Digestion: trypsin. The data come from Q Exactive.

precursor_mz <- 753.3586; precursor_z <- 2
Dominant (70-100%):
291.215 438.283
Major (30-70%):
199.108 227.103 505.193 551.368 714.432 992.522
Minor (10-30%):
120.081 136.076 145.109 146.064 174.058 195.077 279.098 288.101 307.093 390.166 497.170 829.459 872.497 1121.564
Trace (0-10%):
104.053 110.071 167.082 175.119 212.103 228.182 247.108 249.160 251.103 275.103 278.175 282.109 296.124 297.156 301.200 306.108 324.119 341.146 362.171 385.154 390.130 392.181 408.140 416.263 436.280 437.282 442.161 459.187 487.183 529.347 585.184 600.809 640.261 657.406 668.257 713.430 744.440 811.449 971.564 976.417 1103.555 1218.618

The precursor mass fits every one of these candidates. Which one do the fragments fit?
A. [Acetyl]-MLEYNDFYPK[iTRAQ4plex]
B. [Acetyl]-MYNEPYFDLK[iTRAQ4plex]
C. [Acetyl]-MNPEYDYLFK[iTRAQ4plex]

C, sequence [Acetyl]-MNPEYDYLFK[iTRAQ4plex]. Match counts for b and y ions: 2 for A, 3 for B and 11 for C.

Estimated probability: 99%
Identified fragments: 104.053 -> imm. M, 120.081 -> imm. F, 136.076 -> imm. Y, 145.109 -> intact tag, 146.064 -> a1, 174.058 -> b1, 199.108 -> int PE-CO, 212.103 -> int NP, 227.103 -> int PE, 251.103 -> int YD-CO, 279.098 -> int YD, 288.101 -> b2, 291.215 -> y1, 341.146 -> int NPE, 385.154 -> b3, 390.130 -> int EYD-H2O, 390.166 -> int PEY, 392.181 -> int DYL, 408.140 -> int EYD, 438.283 -> y2, 442.161 -> int YDY, 497.170 -> b4-NH3, 505.193 -> int PEYD, 551.368 -> y3, 600.809 -> y8-H2O++, 668.257 -> int PEYDY, 714.432 -> y4, 811.449 -> y5-H2O, 829.459 -> y5, 992.522 -> y6, 1103.555 -> y7-H2O, 1121.564 -> y7, 1218.618 -> y8